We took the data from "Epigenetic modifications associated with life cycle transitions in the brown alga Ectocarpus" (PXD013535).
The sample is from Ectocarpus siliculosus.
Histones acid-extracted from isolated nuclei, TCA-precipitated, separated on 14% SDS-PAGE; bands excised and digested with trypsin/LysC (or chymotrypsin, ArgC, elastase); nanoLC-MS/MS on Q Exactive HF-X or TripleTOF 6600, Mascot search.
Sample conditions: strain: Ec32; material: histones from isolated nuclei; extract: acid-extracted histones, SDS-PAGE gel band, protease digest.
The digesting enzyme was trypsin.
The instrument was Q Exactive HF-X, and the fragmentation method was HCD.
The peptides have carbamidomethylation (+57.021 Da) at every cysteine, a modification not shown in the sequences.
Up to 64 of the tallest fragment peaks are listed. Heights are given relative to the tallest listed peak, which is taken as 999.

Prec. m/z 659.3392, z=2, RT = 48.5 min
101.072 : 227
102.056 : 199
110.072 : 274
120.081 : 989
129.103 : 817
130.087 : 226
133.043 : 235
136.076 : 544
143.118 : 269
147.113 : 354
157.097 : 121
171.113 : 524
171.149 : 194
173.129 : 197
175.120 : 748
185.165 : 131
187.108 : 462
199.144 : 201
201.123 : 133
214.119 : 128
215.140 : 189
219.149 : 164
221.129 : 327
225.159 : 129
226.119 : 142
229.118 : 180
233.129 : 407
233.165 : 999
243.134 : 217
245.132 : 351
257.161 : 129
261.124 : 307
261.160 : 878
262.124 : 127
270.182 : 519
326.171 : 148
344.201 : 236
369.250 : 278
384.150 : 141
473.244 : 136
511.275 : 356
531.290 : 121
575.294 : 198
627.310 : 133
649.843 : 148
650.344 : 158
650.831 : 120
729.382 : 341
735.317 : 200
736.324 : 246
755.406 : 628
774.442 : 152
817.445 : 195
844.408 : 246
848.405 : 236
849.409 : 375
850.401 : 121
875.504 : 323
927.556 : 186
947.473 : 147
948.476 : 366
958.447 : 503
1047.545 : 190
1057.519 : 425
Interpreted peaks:
| m/z | ion |
|---|---|
| 233.165 | a2 |
| 120.081 | Imm-F |
| 261.160 | b2 |
| 175.120 | y1 |
| 958.447 | y9 |
| 1057.519 | y10 |
| 511.275 | y5 |
| 729.382 | y7 |
| 110.072 | Imm-H |
| 844.408 | y8 |
| 650.831 | precursor-NH3++ |
Peptide call: IFVNDAFGAAHR
How sure: almost certain
Alternative assignments: none
Chemical formula: C60H88N18O16
Calculated monoisotopic mass: 1316.6626 Da
Explained intensity: 31%
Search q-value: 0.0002
Neutral mass: 1316.664 Da